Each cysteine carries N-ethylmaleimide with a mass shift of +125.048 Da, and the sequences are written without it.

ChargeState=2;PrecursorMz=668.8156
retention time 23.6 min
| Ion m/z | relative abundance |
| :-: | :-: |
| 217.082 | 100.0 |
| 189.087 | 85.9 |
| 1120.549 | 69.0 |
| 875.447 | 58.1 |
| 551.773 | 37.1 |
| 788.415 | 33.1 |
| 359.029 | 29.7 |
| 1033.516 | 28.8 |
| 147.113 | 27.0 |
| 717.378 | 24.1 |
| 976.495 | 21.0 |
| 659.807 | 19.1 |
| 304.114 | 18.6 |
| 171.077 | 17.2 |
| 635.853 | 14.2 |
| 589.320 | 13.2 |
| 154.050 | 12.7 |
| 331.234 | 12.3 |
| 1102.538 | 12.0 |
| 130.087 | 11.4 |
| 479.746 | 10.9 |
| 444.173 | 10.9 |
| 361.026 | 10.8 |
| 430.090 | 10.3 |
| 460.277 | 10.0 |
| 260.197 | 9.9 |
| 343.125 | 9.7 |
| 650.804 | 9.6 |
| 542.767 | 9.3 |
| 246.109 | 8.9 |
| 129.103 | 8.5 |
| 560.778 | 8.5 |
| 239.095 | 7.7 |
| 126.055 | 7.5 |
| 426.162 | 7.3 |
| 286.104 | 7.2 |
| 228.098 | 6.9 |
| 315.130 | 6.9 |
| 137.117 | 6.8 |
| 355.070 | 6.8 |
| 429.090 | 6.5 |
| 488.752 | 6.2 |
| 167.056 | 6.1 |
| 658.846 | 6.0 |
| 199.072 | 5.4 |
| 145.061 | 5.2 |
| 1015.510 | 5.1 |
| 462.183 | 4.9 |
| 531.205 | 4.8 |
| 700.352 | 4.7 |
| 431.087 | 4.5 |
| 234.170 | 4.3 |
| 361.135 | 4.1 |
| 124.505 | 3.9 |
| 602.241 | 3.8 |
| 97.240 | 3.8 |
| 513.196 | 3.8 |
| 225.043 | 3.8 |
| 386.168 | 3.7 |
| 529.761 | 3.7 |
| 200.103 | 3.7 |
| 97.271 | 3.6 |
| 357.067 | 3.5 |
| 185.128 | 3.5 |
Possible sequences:
1. SESGTSAQEEAIK [0.99]
Mods: none
Elemental formula: C53H89N15O25
Monoisotopic mass: 1335.6154 Da
Error: +0.9 ppm
Share of listed intensity explained: 77%
Bond coverage: 11 of 12
Protein: Precursor RNA processing 3, isoform A (Prp3, Q9VW52)
Location: 216-228
Observed mass: 1335.617 Da
Annotated peaks: {"147.11": "y1", "260.20": "y2", "331.23": "y3", "460.28": "y4", "589.32": "y5", "717.38": "y6", "788.42": "y7", "875.45": "y8", "976.50": "y9", "488.75": "y9(2+)", "1033.52": "y10", "1120.55": "y11", "560.78": "y11(2+)", "217.08": "b2", "304.11": "b3", "361.14": "b4", "462.18": "b5", "129.10": "y1-H2O", "130.09": "y1-NH3", "700.35": "y6-NH3", "479.75": "y9-H2O(2+)", "1015.51": "y10-H2O", "1102.54": "y11-H2O", "551.77": "y11-H2O(2+)", "199.07": "b2-H2O", "286.10": "b3-H2O", "343.13": "b4-H2O", "444.17": "b5-H2O", "531.21": "b6-H2O", "602.24": "b7-H2O", "189.09": "a2", "659.81": "prec-H2O(2+)", "145.06": "internal SG", "185.13": "internal AI", "200.10": "internal AQ", "228.10": "internal SGT-H2O", "246.11": "internal SGT"}

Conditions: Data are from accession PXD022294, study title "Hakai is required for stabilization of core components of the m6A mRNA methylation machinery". Sample source (organism): Drosophila melanogaster. Sample details: strain: S2R+; material: cells; silac mix: Hakai knockdown (heavy) vs lacZ control knockdown (light), forward. The enzyme used for digestion was trypsin. MS2 spectra: HCD, acquired on Q Exactive Plus.